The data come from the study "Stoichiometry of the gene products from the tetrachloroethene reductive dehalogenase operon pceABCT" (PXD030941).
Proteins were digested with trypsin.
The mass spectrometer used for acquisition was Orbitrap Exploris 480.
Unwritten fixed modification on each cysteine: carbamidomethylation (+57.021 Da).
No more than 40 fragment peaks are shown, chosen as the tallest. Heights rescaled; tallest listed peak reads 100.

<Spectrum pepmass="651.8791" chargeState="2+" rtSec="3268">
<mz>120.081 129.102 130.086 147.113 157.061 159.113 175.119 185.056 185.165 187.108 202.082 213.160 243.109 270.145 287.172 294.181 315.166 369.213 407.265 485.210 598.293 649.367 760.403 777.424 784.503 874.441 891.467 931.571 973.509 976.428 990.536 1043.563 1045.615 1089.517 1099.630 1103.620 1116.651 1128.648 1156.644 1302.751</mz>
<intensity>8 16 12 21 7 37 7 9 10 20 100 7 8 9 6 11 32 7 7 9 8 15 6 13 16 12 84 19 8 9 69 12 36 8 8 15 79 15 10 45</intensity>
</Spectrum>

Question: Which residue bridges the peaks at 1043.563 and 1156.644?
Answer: The gap equals 113.081 and corresponds to leucine or isoleucine (L/I), which has a residue mass of 113.084.

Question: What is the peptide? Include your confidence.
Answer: SVANFTRPLGIK
Probability correct: 99%

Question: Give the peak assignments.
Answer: 120.081 [immonium F], 129.102 [y1-18], 130.086 [y1-17], 147.113 [y1], 159.113 [a2], 187.108 [b2], 784.503 [y7], 931.571 [y8], 1043.563 [b10], 1045.615 [y9], 1099.630 [y10-17], 1116.651 [y10], 1128.648 [a11], 1156.644 [b11], 1302.751 [precursor]

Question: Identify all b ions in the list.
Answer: b2, b10 and b11.

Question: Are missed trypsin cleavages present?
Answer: No.